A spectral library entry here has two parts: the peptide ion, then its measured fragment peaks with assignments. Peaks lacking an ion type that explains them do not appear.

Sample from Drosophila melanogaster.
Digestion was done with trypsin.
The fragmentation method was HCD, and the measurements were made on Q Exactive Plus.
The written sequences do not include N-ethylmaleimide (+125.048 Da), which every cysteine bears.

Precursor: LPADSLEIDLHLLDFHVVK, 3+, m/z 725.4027
pic 169.097 intensité 157 (int PA)
pic 183.149 intensité 275 (a2+)
pic 211.144 intensité 233 (b2+)
pic 243.134 intensité 44 (int LE)
pic 246.181 intensité 245 (y2+)
pic 251.150 intensité 139 (int LH)
pic 282.181 intensité 65 (b3+)
pic 284.124 intensité 240 (int PAD)
pic 345.250 intensité 109 (y3+)
pic 364.234 intensité 48 (int LHL)
pic 371.156 intensité 80 (int PADS)
pic 384.203 intensité 59 (int FHV)
pic 397.208 intensité 82 (b4+)
pic 445.193 intensité 49 (int DSLE)
pic 456.246 intensité 51 (a5+)
pic 466.230 intensité 56 (b5-H2O+)
pic 482.309 intensité 59 (y4+)
pic 484.241 intensité 80 (b5+)
pic 554.320 intensité 189 (y9++)
pic 602.814 intensité 221 (b11++)
pic 610.861 intensité 321 (y10++)
pic 613.281 intensité 104 (int PADSLE)
pic 629.377 intensité 259 (y5+)
pic 659.356 intensité 66 (b12++)
pic 668.377 intensité 43 (y11++)
pic 687.706 intensité 999 (y18+++)
pic 744.404 intensité 162 (y6+)
pic 773.411 intensité 87 (b14++)
pic 789.438 intensité 156 (y13++)
pic 845.986 intensité 73 (y14++)
pic 857.489 intensité 356 (y7+)
pic 889.496 intensité 194 (y15++)
pic 915.479 intensité 56 (b16++)
pic 947.009 intensité 397 (y16++)
pic 954.478 intensité 211 (b9+)
pic 970.572 intensité 400 (y8+)
pic 982.528 intensité 558 (y17++)
pic 1031.055 intensité 210 (y18++)
pic 1067.562 intensité 54 (b10+)
pic 1107.638 intensité 178 (y9+)
pic 1220.725 intensité 74 (y10+)
pic 1335.750 intensité 115 (y11+)
pic 1448.824 intensité 54 (y12+)
Match confidence: 99%

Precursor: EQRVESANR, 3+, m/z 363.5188
pic 84.045 intensité 504 (imm. E-H2O)
pic 87.056 intensité 46 (imm. N)
pic 101.071 intensité 35 (imm. Q)
pic 102.055 intensité 789 (a1+)
pic 112.087 intensité 106 (imm. R-NH3)
pic 131.082 intensité 69 (int SA-CO)
pic 158.093 intensité 54 (y1-NH3+)
pic 159.076 intensité 53 (int SA)
pic 175.119 intensité 224 (y1+)
pic 198.603 intensité 324 (b3-H2O++)
pic 224.119 intensité 91 (y4++)
pic 240.098 intensité 66 (b2-H2O+)
pic 272.135 intensité 146 (y2-NH3+)
pic 289.162 intensité 373 (y2+)
pic 357.842 intensité 47 (precursor-NH3+++)
pic 360.199 intensité 360 (y3+)
pic 396.199 intensité 819 (b3-H2O+)
pic 407.220 intensité 49 (y7-H2O++)
pic 416.226 intensité 236 (y7++)
pic 429.220 intensité 59 (y4-H2O+)
pic 447.231 intensité 999 (y4+)
pic 471.743 intensité 70 (y8-NH3++)
pic 480.256 intensité 162 (y8++)
pic 495.268 intensité 551 (b4-H2O+)
pic 558.263 intensité 335 (y5-H2O+)
pic 576.274 intensité 210 (y5+)
pic 624.310 intensité 145 (b5-H2O+)
pic 711.341 intensité 41 (b6-H2O+)
Match confidence: 99%